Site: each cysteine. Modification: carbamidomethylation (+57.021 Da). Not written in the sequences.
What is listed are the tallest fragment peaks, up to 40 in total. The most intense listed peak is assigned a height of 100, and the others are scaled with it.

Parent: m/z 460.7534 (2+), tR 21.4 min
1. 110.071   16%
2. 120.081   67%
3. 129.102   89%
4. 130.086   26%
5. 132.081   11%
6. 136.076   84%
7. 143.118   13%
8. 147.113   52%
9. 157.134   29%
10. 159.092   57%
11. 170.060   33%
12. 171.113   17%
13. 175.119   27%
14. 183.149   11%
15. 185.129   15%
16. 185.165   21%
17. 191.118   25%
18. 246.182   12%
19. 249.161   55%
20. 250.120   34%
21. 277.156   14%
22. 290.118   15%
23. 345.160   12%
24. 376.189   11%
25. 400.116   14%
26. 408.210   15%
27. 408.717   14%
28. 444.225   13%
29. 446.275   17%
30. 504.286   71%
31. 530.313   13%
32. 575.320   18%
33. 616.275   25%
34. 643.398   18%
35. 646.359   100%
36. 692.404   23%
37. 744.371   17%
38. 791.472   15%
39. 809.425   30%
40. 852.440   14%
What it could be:
1. NYLHFVK (very high, 99%)
Monoisotopic mass: 919.4916 Da
Matched intensity: 35%
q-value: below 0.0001
Neutral mass: 919.492 Da
Order taken from the database: N1-Y2, H4-F5
Peak labels: imm. H at 110.07; imm. F at 120.08; y1-H2O+ at 129.10; y1-NH3+ at 130.09; imm. Y at 136.08; y1+ at 147.11; y2+ at 246.18; a2+ at 250.12; y4+ at 530.31; y5+ at 643.40

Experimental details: The sample comes from Arabidopsis thaliana. Experimental condition: material: whole seedlings; time: 11 days old. The peptides result from digestion with trypsin. Recorded with HCD fragmentation (instrument: Orbitrap Fusion Lumos).